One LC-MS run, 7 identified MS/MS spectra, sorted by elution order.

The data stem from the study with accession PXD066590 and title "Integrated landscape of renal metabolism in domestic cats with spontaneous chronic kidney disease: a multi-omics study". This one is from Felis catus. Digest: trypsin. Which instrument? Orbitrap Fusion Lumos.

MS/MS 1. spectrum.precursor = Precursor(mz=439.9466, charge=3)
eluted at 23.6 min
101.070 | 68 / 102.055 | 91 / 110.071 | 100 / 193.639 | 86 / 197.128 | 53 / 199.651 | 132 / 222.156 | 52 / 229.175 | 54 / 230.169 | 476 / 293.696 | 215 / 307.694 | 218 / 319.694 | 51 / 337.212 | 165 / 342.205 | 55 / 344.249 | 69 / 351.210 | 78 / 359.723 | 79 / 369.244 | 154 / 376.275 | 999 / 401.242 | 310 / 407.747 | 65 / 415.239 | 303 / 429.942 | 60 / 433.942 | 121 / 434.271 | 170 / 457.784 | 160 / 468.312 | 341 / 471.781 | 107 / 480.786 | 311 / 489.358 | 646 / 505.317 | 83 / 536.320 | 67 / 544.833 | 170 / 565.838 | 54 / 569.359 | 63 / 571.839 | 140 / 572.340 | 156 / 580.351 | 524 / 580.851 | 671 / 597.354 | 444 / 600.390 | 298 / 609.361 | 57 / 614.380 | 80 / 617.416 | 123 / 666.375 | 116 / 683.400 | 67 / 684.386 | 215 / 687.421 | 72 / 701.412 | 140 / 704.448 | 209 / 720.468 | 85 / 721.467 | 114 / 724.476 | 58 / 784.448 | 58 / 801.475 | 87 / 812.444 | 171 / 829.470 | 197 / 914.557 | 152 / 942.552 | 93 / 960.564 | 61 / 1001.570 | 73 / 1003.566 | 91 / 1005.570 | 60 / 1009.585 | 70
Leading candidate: [TMT6plex]-RVESQLK[TMT6plex]
P(correct): 99%
Modified residues: a TMT 6/10/11-plex tag on the N-terminus and a TMT 6/10/11-plex tag on K7
Precursor error: -0.2 ppm
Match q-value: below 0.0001
Source protein: Aspartate aminotransferase (GOT2, A0ABI7W0V2)
Identified fragments: 376.28 [y1 +K[TMT6plex]], 489.36 [y2 +L], 617.42 [y3 +Q], 704.45 [y4 +S], 193.64 [b1^2 +[TMT6plex]-R], 614.38 [b3 +VE], 307.69 [b3^2], 701.41 [b4 +S], 351.21 [b4^2], 829.47 [b5 +Q], 415.24 [b5^2], 942.55 [b6 +L], 471.78 [b6^2], 600.39 [y3-17], 687.42 [y4-17], 468.31 [b2-17], 597.35 [b3-17], 683.40 [b4-18], 684.39 [b4-17], 342.21 [b4-18^2], 812.44 [b5-17], 801.48 [a5], 914.56 [a6], 433.94 [precursor-18^3], 434.27 [precursor-17^3], 101.07 [immonium Q], 102.06 [immonium E], 230.17 [whole tag]

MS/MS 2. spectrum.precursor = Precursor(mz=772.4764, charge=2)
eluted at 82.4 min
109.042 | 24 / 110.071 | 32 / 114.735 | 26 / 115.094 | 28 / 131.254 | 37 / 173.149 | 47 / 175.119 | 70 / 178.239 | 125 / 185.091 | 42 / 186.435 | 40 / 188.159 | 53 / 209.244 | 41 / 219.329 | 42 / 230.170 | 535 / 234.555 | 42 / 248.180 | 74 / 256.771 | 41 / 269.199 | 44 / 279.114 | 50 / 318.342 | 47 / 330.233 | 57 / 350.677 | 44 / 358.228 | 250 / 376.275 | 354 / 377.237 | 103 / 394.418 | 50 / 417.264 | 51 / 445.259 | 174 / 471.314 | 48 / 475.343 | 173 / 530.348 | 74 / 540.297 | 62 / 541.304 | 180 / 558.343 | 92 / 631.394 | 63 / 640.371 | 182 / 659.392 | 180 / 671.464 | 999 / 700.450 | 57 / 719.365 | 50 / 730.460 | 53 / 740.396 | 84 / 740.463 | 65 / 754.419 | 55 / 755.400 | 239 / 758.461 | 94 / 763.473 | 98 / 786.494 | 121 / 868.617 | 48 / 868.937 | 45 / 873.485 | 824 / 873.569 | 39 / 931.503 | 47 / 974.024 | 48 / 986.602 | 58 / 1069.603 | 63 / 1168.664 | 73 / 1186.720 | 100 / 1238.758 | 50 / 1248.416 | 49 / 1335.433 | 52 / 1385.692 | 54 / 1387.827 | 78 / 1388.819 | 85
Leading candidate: [TMT6plex]-QSLTVDPVVK[TMT6plex]
P(correct): 99%
Modified residues: a TMT 6/10/11-plex tag on the N-terminus and a TMT 6/10/11-plex tag on K10
Precursor error: -0.3 ppm
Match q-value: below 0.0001
Source protein: Heat shock 70 kDa protein 4 (HSPA4, A0ABI7ZTF3)
Identified fragments: 376.28 [y1 +K[TMT6plex]], 475.34 [y2 +V], 671.46 [y4 +PV], 786.49 [y5 +D], 986.60 [y7 +TV], 1186.72 [y9 +SL], 358.23 [b1 +[TMT6plex]-Q], 445.26 [b2 +S], 558.34 [b3 +L], 659.39 [b4 +T], 758.46 [b5 +V], 873.49 [b6 +D], 1069.60 [b8 +PV], 1168.66 [b9 +V], 330.23 [a1], 417.26 [a2], 530.35 [a3], 631.39 [a4], 730.46 [a5], 763.47 [precursor-18^2], 230.17 [whole tag]

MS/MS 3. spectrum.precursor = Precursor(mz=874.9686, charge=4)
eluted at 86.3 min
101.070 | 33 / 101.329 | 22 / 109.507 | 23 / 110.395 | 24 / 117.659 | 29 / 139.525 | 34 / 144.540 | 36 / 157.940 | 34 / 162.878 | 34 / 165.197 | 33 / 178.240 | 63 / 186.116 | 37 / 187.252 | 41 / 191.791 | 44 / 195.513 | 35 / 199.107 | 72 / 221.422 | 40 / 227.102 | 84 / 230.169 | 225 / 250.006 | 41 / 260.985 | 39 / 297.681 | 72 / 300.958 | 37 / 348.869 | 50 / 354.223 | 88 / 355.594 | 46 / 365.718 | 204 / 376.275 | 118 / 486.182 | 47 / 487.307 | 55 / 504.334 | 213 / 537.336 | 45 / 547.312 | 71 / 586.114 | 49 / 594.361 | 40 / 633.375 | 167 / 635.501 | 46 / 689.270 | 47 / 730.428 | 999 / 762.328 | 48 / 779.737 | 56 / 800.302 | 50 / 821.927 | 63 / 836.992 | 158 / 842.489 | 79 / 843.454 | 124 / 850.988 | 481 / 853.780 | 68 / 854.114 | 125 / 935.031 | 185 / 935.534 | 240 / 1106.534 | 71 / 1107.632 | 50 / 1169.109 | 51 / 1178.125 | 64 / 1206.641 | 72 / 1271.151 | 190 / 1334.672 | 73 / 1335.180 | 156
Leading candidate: [TMT6plex]-LGHGLLSGEYSK[TMT6plex]PAPESGDGEQVPEQK[TMT6plex]
P(correct): 90%
Modified residues: a TMT 6/10/11-plex tag on the N-terminus, a TMT 6/10/11-plex tag on K12 and a TMT 6/10/11-plex tag on K27
Precursor error: -0.0 ppm
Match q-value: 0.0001
Source protein: Triosephosphate isomerase (USP5, A0ABI7XRR2)
Identified fragments: 376.28 [y1 +K[TMT6plex]], 504.33 [y2 +Q], 633.38 [y3 +E], 730.43 [y4 +P], 365.72 [y4^2], 537.34 [b3 +[TMT6plex]-LGH], 594.36 [b4 +G], 297.68 [b4^2], 354.22 [b5^2 +L], 547.31 [b9^2], 850.99 [b12^2 +YSK[TMT6plex]], 935.03 [b14^2 +PA], 1334.67 [b22^2], 487.31 [y2-17], 1169.11 [b19-17^2], 199.11 [internal-PE-28], 227.10 [internal-PE], 486.18 [internal-PESGD], 101.07 [immonium Q], 230.17 [whole tag], 935.53 [b14^2+i], 1335.18 [b22^2+i]

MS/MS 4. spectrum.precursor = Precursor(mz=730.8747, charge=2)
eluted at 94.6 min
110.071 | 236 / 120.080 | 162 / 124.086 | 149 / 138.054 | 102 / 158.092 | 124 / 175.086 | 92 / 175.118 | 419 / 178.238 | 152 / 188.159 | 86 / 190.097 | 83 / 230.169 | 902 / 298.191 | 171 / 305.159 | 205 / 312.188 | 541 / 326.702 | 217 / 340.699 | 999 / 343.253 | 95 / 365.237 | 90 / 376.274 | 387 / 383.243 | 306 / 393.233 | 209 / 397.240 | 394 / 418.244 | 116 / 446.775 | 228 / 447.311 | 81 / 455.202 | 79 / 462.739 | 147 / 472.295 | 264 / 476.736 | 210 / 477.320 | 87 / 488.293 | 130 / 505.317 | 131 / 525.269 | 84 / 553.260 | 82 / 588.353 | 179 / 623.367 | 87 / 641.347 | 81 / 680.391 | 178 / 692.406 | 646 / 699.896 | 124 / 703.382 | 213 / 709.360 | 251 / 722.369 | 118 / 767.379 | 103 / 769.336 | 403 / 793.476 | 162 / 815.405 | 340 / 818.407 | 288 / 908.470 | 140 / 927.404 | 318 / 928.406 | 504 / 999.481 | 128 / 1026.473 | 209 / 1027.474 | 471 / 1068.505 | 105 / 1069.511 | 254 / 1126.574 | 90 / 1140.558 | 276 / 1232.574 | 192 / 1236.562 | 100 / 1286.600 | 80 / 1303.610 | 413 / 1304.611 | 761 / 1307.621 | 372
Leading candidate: [TMT6plex]-YC[Carbamidomethyl]TDTGVLFR
P(correct): 99%
Modified residues: a TMT 6/10/11-plex tag on the N-terminus and carbamidomethylation on C2
Precursor error: +1.1 ppm
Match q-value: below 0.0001
Source protein: Xaa-Pro dipeptidase (PEPD, A0ABI7X4S9)
Identified fragments: 175.12 [y1 +R], 692.41 [y6], 1068.51 [y9 +C[Carbamidomethyl]TD], 393.23 [b1 +[TMT6plex]-Y], 553.26 [b2 +C[Carbamidomethyl]], 769.34 [b4 +TD], 927.40 [b6 +TG], 1026.47 [b7 +V], 158.09 [y1-17], 305.16 [y2-17], 418.24 [y3-17], 365.24 [a1], 525.27 [a2], 120.08 [immonium F], 230.17 [whole tag]

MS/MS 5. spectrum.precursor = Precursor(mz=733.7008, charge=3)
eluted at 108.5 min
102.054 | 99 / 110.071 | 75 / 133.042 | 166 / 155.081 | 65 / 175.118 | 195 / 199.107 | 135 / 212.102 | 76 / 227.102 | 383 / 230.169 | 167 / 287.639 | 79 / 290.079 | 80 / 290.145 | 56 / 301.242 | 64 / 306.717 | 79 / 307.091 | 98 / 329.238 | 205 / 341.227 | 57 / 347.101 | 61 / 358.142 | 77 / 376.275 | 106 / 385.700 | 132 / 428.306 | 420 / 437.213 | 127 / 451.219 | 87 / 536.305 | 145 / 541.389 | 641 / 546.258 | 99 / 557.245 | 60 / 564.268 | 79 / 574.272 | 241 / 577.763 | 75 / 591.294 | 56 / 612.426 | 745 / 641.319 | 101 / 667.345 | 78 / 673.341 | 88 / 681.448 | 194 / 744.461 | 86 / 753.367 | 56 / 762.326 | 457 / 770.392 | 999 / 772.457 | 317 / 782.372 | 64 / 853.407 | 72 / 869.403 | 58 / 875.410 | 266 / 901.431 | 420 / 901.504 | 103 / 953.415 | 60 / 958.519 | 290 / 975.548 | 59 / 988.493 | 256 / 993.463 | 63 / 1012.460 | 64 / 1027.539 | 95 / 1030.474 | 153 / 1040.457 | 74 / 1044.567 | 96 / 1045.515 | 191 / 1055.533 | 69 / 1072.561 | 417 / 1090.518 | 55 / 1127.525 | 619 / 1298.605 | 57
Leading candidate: [TMT6plex]-VVIAC[Carbamidomethyl]EGNPEMPVHFDR
P(correct): 99%
Modified residues: a TMT 6/10/11-plex tag on the N-terminus and carbamidomethylation on C5
Precursor error: -0.4 ppm
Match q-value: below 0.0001
Source protein: Ribonuclease 4 (RNASE4, A0ABI7XWQ2)
Identified fragments: 175.12 [y1 +R], 290.15 [y2 +D], 437.21 [y3 +F], 574.27 [y4 +H], 287.64 [y4^2], 673.34 [y5 +V], 770.39 [y6 +P], 385.70 [y6^2], 901.43 [y7 +M], 451.22 [y7^2], 1030.47 [y8 +E], 1127.53 [y9 +P], 564.27 [y9^2], 329.24 [b1 +[TMT6plex]-V], 428.31 [b2 +V], 541.39 [b3 +I], 612.43 [b4 +A], 772.46 [b5 +C[Carbamidomethyl]], 901.50 [b6 +E], 958.52 [b7 +G], 1072.56 [b8 +N], 557.25 [y4-17], 753.37 [y6-17], 1012.46 [y8-18], 1055.53 [b8-17], 301.24 [a1], 744.46 [a5], 1044.57 [a8], 199.11 [internal-PE-28], 212.10 [internal-NP], 227.10 [internal-PE], 290.08 [internal-C[Carbamidomethyl]E], 347.10 [internal-C[Carbamidomethyl]EG], 358.14 [internal-PEM], 102.05 [immonium E], 110.07 [immonium H], 133.04 [immonium C(cam)], 230.17 [whole tag]
Further peaks fit a co-eluting peptide: [TMT6plex]-EQC[Carbamidomethyl]DLLGPGMADM[Oxidation]C[Carbamidomethyl]K[TMT6plex], 3+, precursor 733.68. Ions: 376.28 [y1], 536.31 [y2], 762.33 [b4], 869.40 [y5], 875.41 [b5], 988.49 [b6], 1045.52 [b7]

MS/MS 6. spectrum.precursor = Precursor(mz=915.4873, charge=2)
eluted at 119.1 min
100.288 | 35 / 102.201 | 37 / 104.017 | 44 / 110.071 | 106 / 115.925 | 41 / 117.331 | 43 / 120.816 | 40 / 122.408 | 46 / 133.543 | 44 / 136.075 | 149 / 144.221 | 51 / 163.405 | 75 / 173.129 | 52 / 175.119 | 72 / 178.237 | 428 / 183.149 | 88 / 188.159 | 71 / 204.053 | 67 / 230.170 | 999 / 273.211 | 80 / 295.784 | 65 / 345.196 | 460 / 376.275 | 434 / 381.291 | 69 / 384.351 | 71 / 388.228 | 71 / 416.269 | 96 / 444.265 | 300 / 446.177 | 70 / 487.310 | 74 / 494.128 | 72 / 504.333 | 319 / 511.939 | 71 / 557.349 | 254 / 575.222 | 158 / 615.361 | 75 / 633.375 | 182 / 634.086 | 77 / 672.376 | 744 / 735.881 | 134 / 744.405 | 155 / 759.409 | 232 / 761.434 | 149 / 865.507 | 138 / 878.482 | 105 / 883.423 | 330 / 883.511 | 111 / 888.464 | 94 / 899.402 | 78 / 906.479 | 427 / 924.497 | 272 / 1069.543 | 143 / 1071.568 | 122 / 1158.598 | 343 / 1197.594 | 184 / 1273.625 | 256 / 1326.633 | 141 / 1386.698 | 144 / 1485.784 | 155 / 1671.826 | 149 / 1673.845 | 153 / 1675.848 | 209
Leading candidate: [TMT6plex]-DVIDSFYQEQK[TMT6plex]
P(correct): 99%
Modified residues: a TMT 6/10/11-plex tag on the N-terminus and a TMT 6/10/11-plex tag on K11
Precursor error: -0.7 ppm
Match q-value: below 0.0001
Source protein: Long-chain-fatty-acid--CoA ligase ACSBG1 (ACSBG1, A0ABI7Z3X1)
Identified fragments: 376.28 [y1 +K[TMT6plex]], 504.33 [y2 +Q], 633.38 [y3 +E], 761.43 [y4 +Q], 924.50 [y5 +Y], 1071.57 [y6 +F], 1158.60 [y7 +S], 1273.63 [y8 +D], 1386.70 [y9 +I], 1485.78 [y10 +V], 345.20 [b1 +[TMT6plex]-D], 444.27 [b2 +V], 557.35 [b3 +I], 672.38 [b4 +D], 759.41 [b5 +S], 906.48 [b6 +F], 1069.54 [b7 +Y], 1197.59 [b8 +Q], 1326.63 [b9 +E], 487.31 [y2-17], 615.36 [y3-18], 744.41 [y4-17], 888.46 [b6-18], 416.27 [a2], 878.48 [a6], 136.08 [immonium Y], 230.17 [whole tag]

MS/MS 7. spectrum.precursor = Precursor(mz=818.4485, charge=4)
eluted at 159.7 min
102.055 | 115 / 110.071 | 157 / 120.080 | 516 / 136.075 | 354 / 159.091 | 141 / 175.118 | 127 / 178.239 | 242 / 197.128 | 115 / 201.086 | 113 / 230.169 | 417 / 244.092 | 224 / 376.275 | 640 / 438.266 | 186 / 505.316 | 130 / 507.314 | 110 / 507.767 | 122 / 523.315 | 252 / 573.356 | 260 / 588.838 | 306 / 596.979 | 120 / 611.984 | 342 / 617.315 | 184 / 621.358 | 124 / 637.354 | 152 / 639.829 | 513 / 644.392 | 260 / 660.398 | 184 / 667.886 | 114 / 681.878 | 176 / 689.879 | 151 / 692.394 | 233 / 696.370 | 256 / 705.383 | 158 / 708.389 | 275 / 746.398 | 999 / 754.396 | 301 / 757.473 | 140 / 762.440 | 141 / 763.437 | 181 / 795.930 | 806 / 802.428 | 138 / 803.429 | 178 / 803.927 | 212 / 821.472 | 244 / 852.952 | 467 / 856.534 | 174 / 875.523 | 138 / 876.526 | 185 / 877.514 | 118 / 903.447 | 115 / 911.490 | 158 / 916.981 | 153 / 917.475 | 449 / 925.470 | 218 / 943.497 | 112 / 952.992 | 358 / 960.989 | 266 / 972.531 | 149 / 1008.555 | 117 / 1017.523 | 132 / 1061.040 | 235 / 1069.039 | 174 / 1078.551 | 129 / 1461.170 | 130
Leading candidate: [TMT6plex]-K[TMT6plex]EDITMWEVNEAFSLVVLANM[Oxidation]K[TMT6plex]
P(correct): 99%
Modified residues: a TMT 6/10/11-plex tag on the N-terminus, a TMT 6/10/11-plex tag on K1, oxidation on M21 and a TMT 6/10/11-plex tag on K22
Precursor error: +0.0 ppm
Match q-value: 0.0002
Source protein: Acetyl-CoA acetyltransferase, mitochondrial (ACAT1, A0ABI7XE45)
Identified fragments: 376.28 [y1 +K[TMT6plex]], 523.32 [y2 +M[Oxidation]], 637.35 [y3 +N], 708.39 [y4 +A], 821.47 [y5 +L], 588.84 [b6^2], 681.88 [b7^2 +W], 746.40 [b8^2 +E], 795.93 [b9^2 +V], 852.95 [b10^2 +N], 917.48 [b11^2 +E], 952.99 [b12^2 +A], 573.36 [y3-64], 644.39 [y4-64], 757.47 [y5-64], 1017.52 [b13-18^2], 1061.04 [b14-18^2], 201.09 [internal-EA], 244.09 [internal-NE], 102.06 [immonium E], 120.08 [immonium F], 159.09 [immonium W], 230.17 [whole tag]